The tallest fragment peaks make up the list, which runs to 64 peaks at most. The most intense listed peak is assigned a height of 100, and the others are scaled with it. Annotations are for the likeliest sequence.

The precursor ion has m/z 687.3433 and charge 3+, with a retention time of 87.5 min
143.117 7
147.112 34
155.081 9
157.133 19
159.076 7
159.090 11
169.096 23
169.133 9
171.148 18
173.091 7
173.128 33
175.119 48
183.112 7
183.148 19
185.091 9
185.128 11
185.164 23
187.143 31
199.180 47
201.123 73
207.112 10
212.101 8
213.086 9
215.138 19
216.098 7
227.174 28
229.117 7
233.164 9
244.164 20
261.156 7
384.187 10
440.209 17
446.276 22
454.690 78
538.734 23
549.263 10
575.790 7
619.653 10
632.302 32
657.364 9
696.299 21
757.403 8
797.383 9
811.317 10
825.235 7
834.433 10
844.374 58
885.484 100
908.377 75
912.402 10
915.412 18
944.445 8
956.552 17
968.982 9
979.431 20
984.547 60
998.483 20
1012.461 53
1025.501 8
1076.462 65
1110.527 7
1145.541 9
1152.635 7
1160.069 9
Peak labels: int. GP = 155.08 | int. TG = 159.08 | b2-NH3+ = 169.10 | y1+ = 175.12 | int. PD-CO = 185.09 | int. ID-CO = 201.12 | int. GPG = 212.10 | int. PD = 213.09 | int. ID = 229.12 | b4+ = 446.28 | y8++ = 454.69 | y10++ = 538.73 | y5+ = 549.26 | y6-CH4SO+ = 632.30 | b7+ = 657.36 | y6+ = 696.30 | y7+ = 811.32 | y8-CH4SO+ = 844.37 | b9+ = 885.48 | y8+ = 908.38 | y9-CH4SO+ = 915.41 | a10+ = 956.55 | y9+ = 979.43 | b10+ = 984.55 | y10-CH4SO+ = 1012.46 | y10+ = 1076.46 | b12+ = 1152.64
Leading candidate: KGFIGPGIDVPAPDM(ox)STGER [very strong]
Elemental formula: C89H142N24O30S
Source protein: Glutamate dehydrogenase 1, mitochondrial (GLUD1, P00367)
Position in protein: 212-231
Taxon: Homo sapiens
Order not shown by the fragments: K1-I4, G5-G7, I8-D9, S16-E19

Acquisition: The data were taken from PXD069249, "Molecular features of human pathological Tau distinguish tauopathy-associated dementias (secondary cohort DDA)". Taxonomy: Homo sapiens. Conditions of this sample: material: brain tissue, Brodmann area 39; extract: sarkosyl-insoluble fraction; clinical group: corticobasal degeneration. The peptides come from proteins digested with trypsin. Instrument: Q Exactive HF, HCD.